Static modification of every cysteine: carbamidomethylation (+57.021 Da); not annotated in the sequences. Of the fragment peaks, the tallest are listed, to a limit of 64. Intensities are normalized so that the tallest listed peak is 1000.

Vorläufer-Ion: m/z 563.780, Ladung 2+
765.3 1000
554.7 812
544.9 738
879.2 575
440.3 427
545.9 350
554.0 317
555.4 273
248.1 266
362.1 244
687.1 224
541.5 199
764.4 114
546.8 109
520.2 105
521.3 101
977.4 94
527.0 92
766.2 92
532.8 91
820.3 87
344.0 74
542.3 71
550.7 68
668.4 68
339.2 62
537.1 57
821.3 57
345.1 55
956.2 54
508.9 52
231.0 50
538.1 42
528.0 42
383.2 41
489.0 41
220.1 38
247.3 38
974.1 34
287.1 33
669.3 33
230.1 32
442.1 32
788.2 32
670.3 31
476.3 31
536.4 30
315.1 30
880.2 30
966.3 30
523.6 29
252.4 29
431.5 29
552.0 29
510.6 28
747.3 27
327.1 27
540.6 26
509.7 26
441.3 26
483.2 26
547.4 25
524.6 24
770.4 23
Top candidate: CSNPLDTSVK[Label:13C(6)]
Reliability: 99%
Calculated mass: 1125.5432 Da
Intensity explained: 51%
Backbone bonds with an ion: 5 of 9
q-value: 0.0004
Protein: CTP synthase 1 (Ctps1, P70698)
Protein positions: 218-227
Taxon: Mus musculus
Neutral mass: 1125.545 Da
Labelled peaks:
765.3 1000 y7
554.7 812 parent-H2O++
544.9 738 n/a
879.2 575 y8
440.3 427 y4
545.9 350 n/a
554.0 317 n/a
555.4 273 n/a
248.1 266 b2
362.1 244 b3
687.1 224 b6
541.5 199 n/a
764.4 114 n/a
546.8 109 n/a
520.2 105 n/a
521.3 101 n/a
977.4 94 n/a
527.0 92 n/a
766.2 92 y7 M+1
532.8 91 n/a
820.3 87 n/a
344.0 74 b3-H2O
542.3 71 n/a
550.7 68 n/a
668.4 68 y6
339.2 62 y3
537.1 57 n/a
821.3 57 n/a
345.1 55 n/a
956.2 54 n/a
508.9 52 n/a
231.0 50 n/a
538.1 42 n/a
528.0 42 n/a
383.2 41 n/a
489.0 41 n/a
220.1 38 a2
247.3 38 n/a
974.1 34 n/a
287.1 33 n/a
669.3 33 n/a
230.1 32 b2-H2O
442.1 32 b4-NH3
788.2 32 b7
670.3 31 n/a
476.3 31 n/a
536.4 30 n/a
315.1 30 n/a
880.2 30 y8 M+1
966.3 30 n/a
523.6 29 n/a
252.4 29 n/a
431.5 29 n/a
552.0 29 n/a
510.6 28 n/a
747.3 27 y7-H2O
327.1 27 n/a
540.6 26 n/a
509.7 26 n/a
441.3 26 n/a
483.2 26 n/a
547.4 25 n/a
524.6 24 n/a
770.4 23 b7-H2O

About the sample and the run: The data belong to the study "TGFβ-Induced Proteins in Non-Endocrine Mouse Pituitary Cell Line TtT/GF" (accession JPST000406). Sample source (organism): Mus musculus. Experimental condition: strain: TtT/GF; material: cultured cells; silac mix: vehicle (light) and TGFβ (heavy); fraction: fraction 7. The peptides result from digestion with trypsin. The instrument in this experiment was LTQ Orbitrap. Expect fragment mass errors of up to 0.5 m/z.